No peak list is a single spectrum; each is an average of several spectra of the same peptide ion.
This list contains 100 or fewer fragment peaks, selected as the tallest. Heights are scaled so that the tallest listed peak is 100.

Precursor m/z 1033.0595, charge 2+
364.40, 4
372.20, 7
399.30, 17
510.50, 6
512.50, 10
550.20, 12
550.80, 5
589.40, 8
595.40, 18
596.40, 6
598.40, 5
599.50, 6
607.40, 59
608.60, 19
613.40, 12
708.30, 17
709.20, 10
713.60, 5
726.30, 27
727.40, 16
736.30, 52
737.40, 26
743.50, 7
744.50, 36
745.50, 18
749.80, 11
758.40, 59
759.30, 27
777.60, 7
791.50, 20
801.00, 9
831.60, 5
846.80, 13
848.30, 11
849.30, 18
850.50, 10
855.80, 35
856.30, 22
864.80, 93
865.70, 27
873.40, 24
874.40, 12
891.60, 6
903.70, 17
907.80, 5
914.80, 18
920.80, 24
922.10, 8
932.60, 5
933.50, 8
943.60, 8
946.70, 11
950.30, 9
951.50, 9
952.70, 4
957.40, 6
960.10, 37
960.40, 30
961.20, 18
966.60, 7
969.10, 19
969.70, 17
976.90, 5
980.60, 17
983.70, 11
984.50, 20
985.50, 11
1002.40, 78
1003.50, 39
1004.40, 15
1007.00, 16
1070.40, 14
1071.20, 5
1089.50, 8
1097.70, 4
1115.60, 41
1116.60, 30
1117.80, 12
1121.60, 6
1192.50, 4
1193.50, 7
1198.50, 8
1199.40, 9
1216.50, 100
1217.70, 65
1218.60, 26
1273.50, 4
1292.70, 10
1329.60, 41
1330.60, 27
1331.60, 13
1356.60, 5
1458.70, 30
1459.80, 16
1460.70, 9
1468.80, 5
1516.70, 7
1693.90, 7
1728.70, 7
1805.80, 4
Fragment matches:
1216.50: y10+
864.80: y14++
1002.40: y8+
1217.70: y10+ 13C
758.40: y12++
607.40: y5+
736.30: b6+
1329.60: y11+
1115.60: y9+
1003.50: y8+ 13C
960.10: b16++
744.50: y6+
1116.60: y9+ 13C
1458.70: b12+
1330.60: y11+ 13C
726.30: y6-H2O+
737.40: b6+ 13C
873.40: y7+
984.50: y8-H2O+
608.60: y5+ 13C
745.50: y6+ 13C
849.30: b7+
708.30: a6+
903.70: b15++
1459.80: b12+ 13C
727.40: y6-H2O+ 13C
550.20: b5+
874.40: y7+ 13C
985.50: y8-H2O+ 13C
950.30: b8+
589.40: y5-H2O+
1198.50: y10-H2O+
933.50: b8-NH3+
510.50: y4+
932.60: b8-H2O+
1097.70: y9-H2O+
1192.50: b10+
1805.80: b15+
Proposed sequence: Q[Gln->pyro-Glu]ILPDWLTIEEHPHLLK - confident, 99%
Modified residues: cyclisation to pyroglutamate on Q1
Elemental formula: C98H149N23O26
Bond coverage: 12 of 16
Protein: Metalloprotease PmbA (pmbA, P0AFK0)
Order taken from the database: Q1-L3, P4-D5, H14-L15

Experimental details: Sampled organism(s): Escherichia coli. Fragmentation = CID. Expect fragment mass errors of up to 0.5 m/z.